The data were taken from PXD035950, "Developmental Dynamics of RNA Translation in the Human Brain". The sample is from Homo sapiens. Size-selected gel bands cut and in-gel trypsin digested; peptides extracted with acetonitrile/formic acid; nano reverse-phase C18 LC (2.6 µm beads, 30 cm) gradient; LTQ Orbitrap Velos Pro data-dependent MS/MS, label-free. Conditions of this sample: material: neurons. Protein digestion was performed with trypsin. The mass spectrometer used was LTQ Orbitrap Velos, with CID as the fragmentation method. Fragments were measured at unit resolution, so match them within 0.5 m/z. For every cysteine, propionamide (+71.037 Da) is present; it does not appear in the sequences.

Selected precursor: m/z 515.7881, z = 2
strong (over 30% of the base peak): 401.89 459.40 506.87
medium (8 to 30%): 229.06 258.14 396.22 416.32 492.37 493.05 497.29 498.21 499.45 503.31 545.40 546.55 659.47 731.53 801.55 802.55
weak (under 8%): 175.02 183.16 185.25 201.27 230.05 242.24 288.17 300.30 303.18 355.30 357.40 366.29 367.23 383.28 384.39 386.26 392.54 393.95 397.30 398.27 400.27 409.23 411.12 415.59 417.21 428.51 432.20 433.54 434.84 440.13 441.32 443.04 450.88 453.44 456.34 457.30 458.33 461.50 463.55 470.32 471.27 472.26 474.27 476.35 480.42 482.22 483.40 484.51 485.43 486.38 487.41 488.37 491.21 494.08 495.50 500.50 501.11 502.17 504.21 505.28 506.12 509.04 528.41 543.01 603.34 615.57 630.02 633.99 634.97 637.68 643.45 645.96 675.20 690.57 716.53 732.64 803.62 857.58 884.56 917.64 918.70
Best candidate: IDAWELRK, 99%
Calculated mass: 1029.5607 Da
Precursor error: +0.9 ppm
Matched intensity: 45%
Peaks accounted for: y2 = 303.18; y3 = 416.32; y4 = 545.40; y5 = 731.53; y6 = 802.55; y6^2 = 401.89; y7^2 = 459.40; b2 = 229.06; b3 = 300.30; b7 = 884.56; a2 = 201.27; precursor-18^2 = 506.87; y3 M+1 = 417.21; y4 M+1 = 546.55; y6 M+1 = 803.62